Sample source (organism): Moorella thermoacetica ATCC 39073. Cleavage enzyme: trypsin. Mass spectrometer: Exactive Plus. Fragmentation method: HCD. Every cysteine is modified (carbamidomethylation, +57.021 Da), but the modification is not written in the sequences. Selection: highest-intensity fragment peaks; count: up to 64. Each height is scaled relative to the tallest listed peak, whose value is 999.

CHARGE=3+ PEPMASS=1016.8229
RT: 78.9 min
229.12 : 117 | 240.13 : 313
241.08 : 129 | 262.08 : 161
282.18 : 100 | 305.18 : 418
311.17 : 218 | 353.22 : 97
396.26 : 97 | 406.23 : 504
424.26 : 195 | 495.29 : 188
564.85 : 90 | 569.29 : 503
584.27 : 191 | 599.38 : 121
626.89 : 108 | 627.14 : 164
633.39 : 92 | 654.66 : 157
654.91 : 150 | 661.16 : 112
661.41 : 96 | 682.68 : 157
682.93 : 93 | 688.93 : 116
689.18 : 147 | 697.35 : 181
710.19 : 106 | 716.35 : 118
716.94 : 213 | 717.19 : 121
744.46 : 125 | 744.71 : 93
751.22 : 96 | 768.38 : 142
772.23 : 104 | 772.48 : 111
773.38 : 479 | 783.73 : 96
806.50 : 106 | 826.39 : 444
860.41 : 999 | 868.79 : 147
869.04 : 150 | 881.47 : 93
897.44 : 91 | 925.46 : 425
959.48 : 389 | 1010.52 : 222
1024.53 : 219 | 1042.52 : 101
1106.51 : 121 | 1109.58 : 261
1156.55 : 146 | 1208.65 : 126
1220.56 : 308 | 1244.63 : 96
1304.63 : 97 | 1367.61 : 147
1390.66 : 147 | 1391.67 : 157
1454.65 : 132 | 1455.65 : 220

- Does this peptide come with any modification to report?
  Yes, it is modified: oxidation on M20.

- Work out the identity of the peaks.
  305.18: y3 +TGK; 406.23: y4 +T; 569.29: y5 +Y; 716.35: y6 +F; 773.38: y7 +G; 860.41: y8 +S; 959.48: y9 +V; 1106.51: y10 +M[Oxidation]; 1220.56: y11 +N; 1367.61: y12 +F; 1454.65: y13 +S; 282.18: b3 +LAP; 353.22: b4 +A; 424.26: b5 +A; 495.29: b6 +A; 768.38: b9 +GSE; 881.47: b10 +L; 1010.52: b11 +E; 1109.58: b12 +V; 1208.65: b13 +V; 1042.52: y10-CH4SO; 1156.55: y11-CH4SO; 1390.66: y13-CH4SO; 396.26: a5; 229.12: int(EV); 240.13: int(APA); 262.08: int(NM[Oxidation]); 311.17: int(APAA); 1391.67: y13-CH4SO iso1; 1455.65: y13 iso1

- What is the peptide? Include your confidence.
  1. LAPAAAGSELEVVEEQSFNM[Oxidation]VSGFYTTGK: 99%

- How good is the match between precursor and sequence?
  The deviation from the calculated m/z of 1016.8217 is +1.1 ppm.

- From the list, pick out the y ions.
  y3, y4, y5, y6, y7, y8, y9, y10, y11, y12 and y13.

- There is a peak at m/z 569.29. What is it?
  It is y5 at m/z 569.29: the last 5 residues (YTTGK), charge 1+.